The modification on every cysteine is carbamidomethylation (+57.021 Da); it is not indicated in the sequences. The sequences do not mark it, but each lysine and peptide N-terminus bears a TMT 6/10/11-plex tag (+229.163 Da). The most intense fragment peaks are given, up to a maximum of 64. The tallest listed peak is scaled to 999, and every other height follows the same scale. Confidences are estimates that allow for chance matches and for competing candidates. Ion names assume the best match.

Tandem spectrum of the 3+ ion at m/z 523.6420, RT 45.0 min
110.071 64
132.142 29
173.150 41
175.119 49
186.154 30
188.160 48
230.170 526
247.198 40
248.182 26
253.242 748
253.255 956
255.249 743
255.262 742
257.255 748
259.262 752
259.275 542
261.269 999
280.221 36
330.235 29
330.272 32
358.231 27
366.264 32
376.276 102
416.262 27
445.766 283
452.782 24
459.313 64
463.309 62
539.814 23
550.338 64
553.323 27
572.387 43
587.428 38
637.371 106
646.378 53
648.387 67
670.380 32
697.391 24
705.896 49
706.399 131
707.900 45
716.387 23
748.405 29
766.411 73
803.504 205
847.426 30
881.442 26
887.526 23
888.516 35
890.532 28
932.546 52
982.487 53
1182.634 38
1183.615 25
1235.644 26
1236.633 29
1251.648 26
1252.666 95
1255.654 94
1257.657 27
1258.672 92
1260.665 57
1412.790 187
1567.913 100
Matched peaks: 376.28 is y_1, 463.31 is y_2, 550.34 is y_3, 637.37 is y_4, 766.41 is y_5, 881.44 is y_6, 982.49 is y_7, 587.43 is b_1, 803.50 is b_3, 932.55 is b_4, 748.41 is y_5-H2O, 230.17 is tag ion
Best hit: KTDESSSK, 90%
Chemical formula: C58[13C]12H120N13[15N]3O23; Error: +1.0 ppm; Intensity explained: 14%; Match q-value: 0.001; Precursor neutral mass: 1567.904 Da; Order not shown by the fragments: none

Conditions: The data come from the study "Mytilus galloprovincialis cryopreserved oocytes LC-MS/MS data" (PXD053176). The sample under study is from Mytilus galloprovincialis. Enzyme: trypsin. Acquisition instrument: LTQ Orbitrap Elite.